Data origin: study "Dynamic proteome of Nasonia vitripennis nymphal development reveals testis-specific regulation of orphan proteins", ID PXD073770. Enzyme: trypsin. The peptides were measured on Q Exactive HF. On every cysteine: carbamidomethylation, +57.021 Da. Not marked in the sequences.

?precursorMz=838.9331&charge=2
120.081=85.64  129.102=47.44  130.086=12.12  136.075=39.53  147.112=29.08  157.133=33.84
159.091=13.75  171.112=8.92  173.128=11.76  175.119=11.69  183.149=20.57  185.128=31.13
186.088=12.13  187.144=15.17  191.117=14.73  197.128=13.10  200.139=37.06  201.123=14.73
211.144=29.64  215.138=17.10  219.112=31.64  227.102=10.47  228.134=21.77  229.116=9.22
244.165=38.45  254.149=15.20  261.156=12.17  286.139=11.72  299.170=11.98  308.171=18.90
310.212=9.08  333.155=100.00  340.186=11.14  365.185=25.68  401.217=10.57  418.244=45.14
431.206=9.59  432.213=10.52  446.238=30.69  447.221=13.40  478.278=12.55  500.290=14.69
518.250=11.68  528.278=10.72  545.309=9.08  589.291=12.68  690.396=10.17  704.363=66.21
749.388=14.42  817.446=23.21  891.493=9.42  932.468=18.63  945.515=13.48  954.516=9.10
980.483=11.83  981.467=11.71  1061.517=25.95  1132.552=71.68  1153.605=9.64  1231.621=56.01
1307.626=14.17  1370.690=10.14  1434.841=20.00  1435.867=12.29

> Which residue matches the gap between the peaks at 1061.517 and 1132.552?
Difference 71.035, in line with alanine (A) (residue mass 71.037).

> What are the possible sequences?
FANIVAEDLPEISMK
P(correct): 0.99

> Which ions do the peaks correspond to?
120.081,Imm-F
129.102,y1-H2O+
130.086,y1-NH3+
147.112,y1+
171.112,int VA
173.128,int IS-CO
183.149,int LP-CO
186.088,int AN
191.117,a2+
200.139,int NI-CO
201.123,int IS
211.144,int LP
219.112,b2+
227.102,int PE
228.134,int NI
229.116,int DL
299.170,int ANI
333.155,b3+
340.186,int LPE
365.185,y3+
418.244,a4+
446.238,b4+
528.278,b5-NH3+
545.309,b5+
704.363,y6+
817.446,y7+
932.468,y8+
1061.517,y9+
1132.552,y10+
1231.621,y11+

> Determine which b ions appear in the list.
b2, b3, b4 and b5.